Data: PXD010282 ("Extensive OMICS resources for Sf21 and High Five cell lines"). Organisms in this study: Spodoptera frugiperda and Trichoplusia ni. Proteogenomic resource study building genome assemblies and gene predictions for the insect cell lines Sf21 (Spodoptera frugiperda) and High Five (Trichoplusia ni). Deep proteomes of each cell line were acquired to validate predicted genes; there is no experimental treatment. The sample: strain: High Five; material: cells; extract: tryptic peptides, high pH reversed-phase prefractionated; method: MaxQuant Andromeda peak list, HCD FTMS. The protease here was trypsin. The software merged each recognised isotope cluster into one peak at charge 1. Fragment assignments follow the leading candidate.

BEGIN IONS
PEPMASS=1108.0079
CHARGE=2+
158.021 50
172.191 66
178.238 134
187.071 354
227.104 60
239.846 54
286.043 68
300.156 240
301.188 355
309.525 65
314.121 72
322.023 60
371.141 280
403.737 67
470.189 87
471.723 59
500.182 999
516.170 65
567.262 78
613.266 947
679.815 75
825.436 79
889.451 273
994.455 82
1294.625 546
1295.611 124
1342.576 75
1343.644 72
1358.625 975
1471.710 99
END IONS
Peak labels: internal-GE (187.07), internal-PE (227.10), internal-LGE (300.16), y3 (301.19), b3 (314.12), b4 (371.14), internal-PENE (470.19), b5 (500.18), b6 (613.27), y13++ (679.82), y9 (889.45), y13-CH4SO (1294.63), y13 (1358.63), y14 (1471.71)
Rank 1: C[Pyro-carbamidomethyl]GLGELMLPENEPGSSIM[Oxidation]PGK 0.25; or C[Pyro-carbamidomethyl]GLGELMLPENEP[Oxidation]GSSIMPGK 0.10
Measured neutral mass: 2214.001 Da